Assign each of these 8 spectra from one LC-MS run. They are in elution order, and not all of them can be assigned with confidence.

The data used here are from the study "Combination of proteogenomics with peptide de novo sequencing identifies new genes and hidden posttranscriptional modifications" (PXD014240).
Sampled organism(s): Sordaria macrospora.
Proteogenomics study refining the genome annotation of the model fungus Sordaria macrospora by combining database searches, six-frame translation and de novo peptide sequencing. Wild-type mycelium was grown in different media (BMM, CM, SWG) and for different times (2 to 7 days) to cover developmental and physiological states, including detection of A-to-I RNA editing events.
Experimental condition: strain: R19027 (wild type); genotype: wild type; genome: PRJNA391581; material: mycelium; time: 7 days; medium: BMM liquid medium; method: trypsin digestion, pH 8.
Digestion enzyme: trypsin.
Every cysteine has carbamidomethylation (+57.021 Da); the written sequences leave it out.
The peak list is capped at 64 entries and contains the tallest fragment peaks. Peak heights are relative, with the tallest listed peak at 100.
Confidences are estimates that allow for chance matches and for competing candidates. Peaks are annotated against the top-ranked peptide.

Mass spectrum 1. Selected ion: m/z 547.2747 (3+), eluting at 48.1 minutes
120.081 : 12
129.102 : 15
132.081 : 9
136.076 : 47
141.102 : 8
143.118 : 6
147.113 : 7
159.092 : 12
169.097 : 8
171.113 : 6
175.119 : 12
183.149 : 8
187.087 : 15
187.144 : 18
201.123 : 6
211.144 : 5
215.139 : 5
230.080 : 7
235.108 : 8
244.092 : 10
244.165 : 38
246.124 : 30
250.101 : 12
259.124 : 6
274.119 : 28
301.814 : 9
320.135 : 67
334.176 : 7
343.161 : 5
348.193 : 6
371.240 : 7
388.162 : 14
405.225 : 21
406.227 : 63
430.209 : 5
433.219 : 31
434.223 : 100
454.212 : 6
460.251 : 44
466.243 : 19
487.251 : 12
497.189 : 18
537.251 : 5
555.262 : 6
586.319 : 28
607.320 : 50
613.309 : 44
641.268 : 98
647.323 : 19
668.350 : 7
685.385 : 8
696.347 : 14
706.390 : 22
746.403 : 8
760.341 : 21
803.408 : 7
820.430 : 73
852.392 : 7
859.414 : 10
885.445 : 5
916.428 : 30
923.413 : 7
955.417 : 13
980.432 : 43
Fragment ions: y2 = 244.165 | y5 = 586.319 | y1-H2O = 129.102 | b10 = 955.417 | y4 = 487.251 | a2 = 141.102 | b2 = 169.097 | y6 = 685.385 | b7 = 668.350 | y1 = 147.113 | b6 = 555.262 | b5 = 454.212 | b6-H2O = 537.251
Peptide call: APPGMTLDGDVVQDPK, 0.90

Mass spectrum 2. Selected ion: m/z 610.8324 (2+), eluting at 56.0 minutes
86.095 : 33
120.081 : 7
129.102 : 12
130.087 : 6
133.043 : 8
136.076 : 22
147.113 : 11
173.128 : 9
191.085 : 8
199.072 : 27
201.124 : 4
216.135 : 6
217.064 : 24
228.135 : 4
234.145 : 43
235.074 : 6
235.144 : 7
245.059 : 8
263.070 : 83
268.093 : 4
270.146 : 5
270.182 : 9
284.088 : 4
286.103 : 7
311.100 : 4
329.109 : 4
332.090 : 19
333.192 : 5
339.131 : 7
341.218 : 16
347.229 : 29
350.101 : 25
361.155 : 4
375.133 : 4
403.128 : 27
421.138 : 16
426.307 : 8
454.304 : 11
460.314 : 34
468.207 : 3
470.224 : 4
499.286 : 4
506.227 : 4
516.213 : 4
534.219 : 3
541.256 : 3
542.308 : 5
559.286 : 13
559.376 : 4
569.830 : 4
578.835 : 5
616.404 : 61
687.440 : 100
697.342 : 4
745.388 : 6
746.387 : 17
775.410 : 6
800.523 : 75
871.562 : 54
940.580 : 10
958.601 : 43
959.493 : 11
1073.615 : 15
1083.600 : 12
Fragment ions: y7 = 687.440 | b2 = 263.070 | y8 = 800.523 | y6 = 616.404 | y9 = 871.562 | y10 = 958.601 | y2 = 234.145 | y4 = 460.314 | immonium L/I = 86.095 | y3 = 347.229 | b4-H2O = 403.128 | b2-CH4SO = 199.072 | b3 = 350.101 | b3-H2O = 332.090 | b4 = 421.138 | internal-LAGV = 341.218 | y11 = 1073.615 | y1-H2O = 129.102 | y1 = 147.113 | y10-H2O = 940.580 | internal-LS-CO = 173.128 | internal-GVL = 270.182 | b2-H2O = 245.059 | b3-CH4SO = 286.103 | y2-H2O = 216.135 | y1-NH3 = 130.087 | a2 = 235.074 | precursor-CH4SO++ = 578.835 | b5-CH4SO = 470.224 | b5-H2O = 516.213 | internal-AGV = 228.135 | internal-LS = 201.124 | a5 = 506.227 | y5 = 559.376 | b5 = 534.219
Peptide call: M(+15.99)DSALAGVLLSK, 0.99

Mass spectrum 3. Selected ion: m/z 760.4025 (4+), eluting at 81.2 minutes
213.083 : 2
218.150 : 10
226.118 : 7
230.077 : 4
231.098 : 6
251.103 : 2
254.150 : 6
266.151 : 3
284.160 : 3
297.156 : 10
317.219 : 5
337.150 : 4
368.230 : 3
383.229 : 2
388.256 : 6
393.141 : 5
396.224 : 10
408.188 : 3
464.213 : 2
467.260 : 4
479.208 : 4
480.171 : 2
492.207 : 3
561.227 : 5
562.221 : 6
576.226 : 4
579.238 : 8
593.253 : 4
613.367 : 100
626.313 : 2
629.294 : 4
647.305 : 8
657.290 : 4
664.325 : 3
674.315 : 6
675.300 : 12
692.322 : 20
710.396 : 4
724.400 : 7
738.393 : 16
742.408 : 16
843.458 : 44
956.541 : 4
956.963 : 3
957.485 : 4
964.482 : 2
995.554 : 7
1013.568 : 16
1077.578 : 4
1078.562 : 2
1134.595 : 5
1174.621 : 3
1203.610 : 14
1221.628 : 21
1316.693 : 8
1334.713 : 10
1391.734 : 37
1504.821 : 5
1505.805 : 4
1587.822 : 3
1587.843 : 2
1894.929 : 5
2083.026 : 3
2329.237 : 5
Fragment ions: y6 = 613.367 | y8 = 843.458 | b11 = 1221.628 | b6 = 692.322 | y7 = 742.408 | y10 = 1013.568 | b11-H2O = 1203.610 | b6-NH3 = 675.300 | internal-PQA = 297.156 | internal-PQAV = 396.224 | y2 = 218.150 | internal-PQ = 226.118 | y7-H2O = 724.400 | y10-H2O = 995.554 | internal-TE = 231.098 | y4 = 388.256 | b6-H2O = 674.315 | internal-YDN = 393.141 | y23-H2O = 2329.237 | b18-H2O = 1894.929 | y3 = 317.219 | internal-DN = 230.077 | b5-NH3 = 576.226 | b4 = 479.208 | internal-PQAVA = 467.260 | y9 = 956.541 | b5 = 593.253 | b9-H2O = 957.485 | internal-VPS-H2O = 266.151 | b20 = 2083.026 | internal-YDNV = 492.207 | internal-VPS = 284.160 | b18++ = 956.963 | internal-SY = 251.103 | internal-SYDN = 480.171 | internal-VPSV = 383.229
Peptide call: LSYDNVPSVVFAHPEIGSIGLTEPQAVAK, 0.90

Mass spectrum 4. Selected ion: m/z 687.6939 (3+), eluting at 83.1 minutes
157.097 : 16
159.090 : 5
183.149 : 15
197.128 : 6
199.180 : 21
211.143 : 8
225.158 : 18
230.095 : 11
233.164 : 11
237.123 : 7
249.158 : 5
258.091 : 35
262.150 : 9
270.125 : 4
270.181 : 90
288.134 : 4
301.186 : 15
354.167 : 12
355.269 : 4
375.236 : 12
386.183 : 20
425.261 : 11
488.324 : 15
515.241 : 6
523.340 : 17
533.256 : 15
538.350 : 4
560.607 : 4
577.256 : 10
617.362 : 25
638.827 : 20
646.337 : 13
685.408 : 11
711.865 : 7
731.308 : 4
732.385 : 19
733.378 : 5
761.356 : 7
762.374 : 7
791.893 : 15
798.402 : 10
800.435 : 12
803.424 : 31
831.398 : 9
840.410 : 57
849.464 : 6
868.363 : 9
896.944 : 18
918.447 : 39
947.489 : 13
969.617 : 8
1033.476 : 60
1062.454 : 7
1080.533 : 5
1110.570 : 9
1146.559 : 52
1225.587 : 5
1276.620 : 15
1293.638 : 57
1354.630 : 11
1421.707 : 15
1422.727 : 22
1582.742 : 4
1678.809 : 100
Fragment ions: y14 = 1678.809 | b3 = 270.181 | y9 = 1033.476 | y11 = 1293.638 | y10 = 1146.559 | y8 = 918.447 | internal-PC = 258.091 | y7 = 803.424 | y5 = 617.362 | internal-PCK = 386.183 | y6 = 732.385 | b2 = 157.097 | y4 = 488.324 | internal-PCKF = 533.256 | y11-NH3 = 1276.620 | y12 = 1421.707 | internal-IP-CO = 183.149 | internal-PCKFL = 646.337 | y3 = 375.236 | internal-PC-CO = 230.095 | y14-NH3++ = 831.398 | y2 = 262.150 | internal-IP = 211.143
Peptide call: GVIIPCKFLDDADELLSR, 0.99
Likely interfering peptide: EWTYQEDYFDFIHLR/3 at m/z 687.98, with y3 = 425.261 | y5 = 685.408 | y6 = 800.435 | y8 = 1110.570

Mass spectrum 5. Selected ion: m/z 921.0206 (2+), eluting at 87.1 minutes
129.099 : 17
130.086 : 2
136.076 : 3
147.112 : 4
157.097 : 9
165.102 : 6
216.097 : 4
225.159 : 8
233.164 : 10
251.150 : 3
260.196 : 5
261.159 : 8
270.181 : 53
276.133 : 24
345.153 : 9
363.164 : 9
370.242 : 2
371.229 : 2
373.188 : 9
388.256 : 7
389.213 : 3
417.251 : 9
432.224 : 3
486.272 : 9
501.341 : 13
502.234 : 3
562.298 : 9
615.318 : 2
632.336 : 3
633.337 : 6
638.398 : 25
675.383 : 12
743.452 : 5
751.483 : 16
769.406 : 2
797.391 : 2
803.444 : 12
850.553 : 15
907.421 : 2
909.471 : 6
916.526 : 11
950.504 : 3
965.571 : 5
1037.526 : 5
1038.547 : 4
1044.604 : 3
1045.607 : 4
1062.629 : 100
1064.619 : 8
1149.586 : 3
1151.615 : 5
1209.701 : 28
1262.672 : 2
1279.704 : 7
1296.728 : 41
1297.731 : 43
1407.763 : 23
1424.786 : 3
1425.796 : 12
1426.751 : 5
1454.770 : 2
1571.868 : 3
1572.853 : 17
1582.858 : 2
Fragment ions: y9 = 1062.629 | b3 = 270.181 | y11 isotope = 1297.731 | y11 = 1296.728 | y10 = 1209.701 | y5 = 638.398 | internal-FQ = 276.133 | y12-NH3 = 1407.763 | y6 = 751.483 | y7 = 850.553 | y4 = 501.341 | internal-PDVLHL = 675.383 | internal-IF-CO = 233.164 | b2 = 157.097 | internal-FQS-H2O = 345.153 | internal-PDVLH = 562.298 | internal-FQS = 363.164 | b4 = 417.251 | internal-IF = 261.159 | y3 = 388.256 | y11-NH3 = 1279.704 | y8 = 965.571 | y2 = 260.196 | y1 = 147.112 | internal-QS = 216.097 | y9-NH3 = 1045.607 | y13 = 1571.868 | internal-LH = 251.150 | y12 = 1424.786 | b6 = 632.336 | b6-NH3 = 615.318 | y3-NH3 = 371.229 | y1-NH3 = 130.086 | y3-H2O = 370.242
Peptide call: GVIFQSFPDVLHLQLK, 0.99

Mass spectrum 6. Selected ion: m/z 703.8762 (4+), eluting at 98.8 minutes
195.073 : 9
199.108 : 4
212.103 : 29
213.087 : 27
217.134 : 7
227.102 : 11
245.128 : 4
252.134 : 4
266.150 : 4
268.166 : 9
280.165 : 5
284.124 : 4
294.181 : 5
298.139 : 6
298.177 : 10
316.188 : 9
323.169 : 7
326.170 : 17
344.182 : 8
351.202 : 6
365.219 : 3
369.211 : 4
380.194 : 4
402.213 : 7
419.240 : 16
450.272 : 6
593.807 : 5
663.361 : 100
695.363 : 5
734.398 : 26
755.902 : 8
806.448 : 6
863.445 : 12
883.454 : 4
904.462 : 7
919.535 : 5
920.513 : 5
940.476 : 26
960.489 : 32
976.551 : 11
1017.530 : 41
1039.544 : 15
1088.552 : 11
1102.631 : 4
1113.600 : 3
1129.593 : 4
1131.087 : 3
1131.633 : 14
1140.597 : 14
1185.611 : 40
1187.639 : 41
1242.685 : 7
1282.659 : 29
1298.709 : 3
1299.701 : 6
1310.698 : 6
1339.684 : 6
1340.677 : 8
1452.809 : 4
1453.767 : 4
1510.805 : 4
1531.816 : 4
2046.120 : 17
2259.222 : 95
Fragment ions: y5 = 663.361 | y9 = 1017.530 | y11 = 1185.611 | y8 = 960.489 | internal-PN = 212.103 | y12 = 1282.659 | b2-H2O = 213.087 | y6 = 734.398 | b3-H2O = 326.170 | y19 = 2046.120 | y3 = 419.240 | y7 = 863.445 | y10 = 1088.552 | internal-PE = 227.102 | internal-SLP = 298.177 | a3 = 316.188 | internal-IGP = 268.166 | y13 isotope = 1340.677 | b3 = 344.182 | internal-GPPA = 323.169 | internal-PF-CO = 217.134 | y3-NH3 = 402.213 | b25-H2O++ = 1310.698 | y13 = 1339.684 | internal-PEA = 298.139 | internal-SLP-H2O = 280.165 | internal-GPE = 284.124 | internal-PF = 245.128 | y21++ = 1129.593 | internal-PPA = 266.150 | internal-PE-CO = 199.108 | internal-GPP = 252.134 | internal-IGPP = 365.219
Peptide call: (+42.01)-TSLPNPDNRPLLIGPPAGPEAPFPFR, 0.99

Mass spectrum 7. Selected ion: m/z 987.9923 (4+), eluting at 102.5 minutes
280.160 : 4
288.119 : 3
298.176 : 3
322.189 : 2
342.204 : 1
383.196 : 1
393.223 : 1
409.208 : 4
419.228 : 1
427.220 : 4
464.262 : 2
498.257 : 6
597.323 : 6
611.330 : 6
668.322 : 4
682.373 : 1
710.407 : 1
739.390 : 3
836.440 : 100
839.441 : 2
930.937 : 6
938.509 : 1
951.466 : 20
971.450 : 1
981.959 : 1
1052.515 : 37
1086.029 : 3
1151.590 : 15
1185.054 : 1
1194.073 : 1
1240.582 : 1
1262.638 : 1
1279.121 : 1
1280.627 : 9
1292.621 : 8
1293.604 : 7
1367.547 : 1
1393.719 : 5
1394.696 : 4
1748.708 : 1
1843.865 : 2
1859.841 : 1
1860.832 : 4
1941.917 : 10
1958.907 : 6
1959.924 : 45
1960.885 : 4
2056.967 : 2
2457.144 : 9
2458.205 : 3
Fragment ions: y8 = 836.440 | b18 = 1959.924 | y10 = 1052.515 | y9 = 951.466 | y11 = 1151.590 | b18-H2O = 1941.917 | b23 = 2457.144 | y12 = 1280.627 | b11 = 1292.621 | b17++ = 930.937 | internal-PISEA = 498.257 | internal-PISEAV = 597.323 | y5 = 611.330 | y13 = 1393.719 | internal-PISE = 427.220 | b17 = 1860.832 | internal-SEA = 288.119 | y7 = 739.390 | internal-PIS = 298.176 | b17-NH3 = 1843.865 | b19 = 2056.967 | y4 = 464.262 | y2 = 322.189 | b18-H2O++ = 971.450 | internal-VLE = 342.204 | y6 = 682.373 | y3 = 393.223 | b22-NH3++ = 1185.054 | y12-H2O = 1262.638 | internal-PGLD = 383.196
Peptide call: VLSYQEAEDRTPGLDGEVPISEAVLEVTDPGAFAAFR, 0.90

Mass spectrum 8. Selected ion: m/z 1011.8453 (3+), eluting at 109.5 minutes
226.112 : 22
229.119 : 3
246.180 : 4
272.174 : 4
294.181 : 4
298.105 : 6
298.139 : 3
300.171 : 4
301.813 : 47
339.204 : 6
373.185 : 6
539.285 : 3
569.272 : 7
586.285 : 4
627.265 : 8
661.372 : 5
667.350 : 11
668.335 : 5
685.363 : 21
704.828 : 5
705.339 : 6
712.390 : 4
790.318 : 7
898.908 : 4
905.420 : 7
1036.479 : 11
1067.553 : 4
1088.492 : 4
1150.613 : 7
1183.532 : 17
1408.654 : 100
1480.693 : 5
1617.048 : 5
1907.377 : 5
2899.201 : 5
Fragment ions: y12 = 1408.654 | b6 = 685.363 | y10 = 1183.532 | y9 = 1036.479 | b6-H2O = 667.350 | b5-NH3 = 569.272 | y8 = 905.420 | b11-H2O = 1150.613 | internal-PQF = 373.185 | b6-NH3 = 668.335 | y12++ = 704.828 | y6 = 661.372 | y2 = 246.180 | internal-IW-CO = 272.174 | internal-IW = 300.171 | internal-VE = 229.119
Peptide call: QGTIWVPTLATVESAAPQFMEDCLAAVK, 0.60 or another sequence or form, 0.40